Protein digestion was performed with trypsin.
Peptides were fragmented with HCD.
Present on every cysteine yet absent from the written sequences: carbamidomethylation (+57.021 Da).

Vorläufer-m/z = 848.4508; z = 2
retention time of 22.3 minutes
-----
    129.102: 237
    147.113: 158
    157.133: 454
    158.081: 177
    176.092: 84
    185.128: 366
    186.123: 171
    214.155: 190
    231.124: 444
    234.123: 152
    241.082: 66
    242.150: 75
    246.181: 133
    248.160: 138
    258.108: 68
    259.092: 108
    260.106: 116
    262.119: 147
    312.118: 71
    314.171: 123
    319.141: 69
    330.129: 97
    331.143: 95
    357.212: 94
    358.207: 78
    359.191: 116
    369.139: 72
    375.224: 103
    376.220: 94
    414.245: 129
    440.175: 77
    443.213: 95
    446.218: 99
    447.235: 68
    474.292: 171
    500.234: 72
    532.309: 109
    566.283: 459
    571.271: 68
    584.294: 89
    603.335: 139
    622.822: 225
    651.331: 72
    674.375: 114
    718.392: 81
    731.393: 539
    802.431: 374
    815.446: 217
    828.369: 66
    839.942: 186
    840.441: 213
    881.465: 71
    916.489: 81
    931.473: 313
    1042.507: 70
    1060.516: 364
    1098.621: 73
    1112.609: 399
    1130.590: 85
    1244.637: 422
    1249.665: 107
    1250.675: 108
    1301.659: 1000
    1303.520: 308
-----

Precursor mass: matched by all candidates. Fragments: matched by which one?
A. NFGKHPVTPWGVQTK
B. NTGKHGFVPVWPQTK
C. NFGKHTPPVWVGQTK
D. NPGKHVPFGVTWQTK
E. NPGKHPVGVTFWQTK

Candidate A.

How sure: 0.99
Fragment ions: 129.102 is y1-H2O, 147.113 is y1, 234.123 is a2, 248.160 is y2, 262.119 is b2, 319.141 is b3, 358.207 is y3-H2O, 359.191 is y3-NH3, 376.220 is y3, 447.235 is b4, 532.309 is y5, 566.283 is b5-H2O, 584.294 is b5, 718.392 is y6, 815.446 is y7, 839.942 is precursor-NH3^2, 840.441 is precursor-NH3^2 iso1, 881.465 is b8, 916.489 is y8, 1112.609 is y10, 1249.665 is y11, 1250.675 is y11 iso1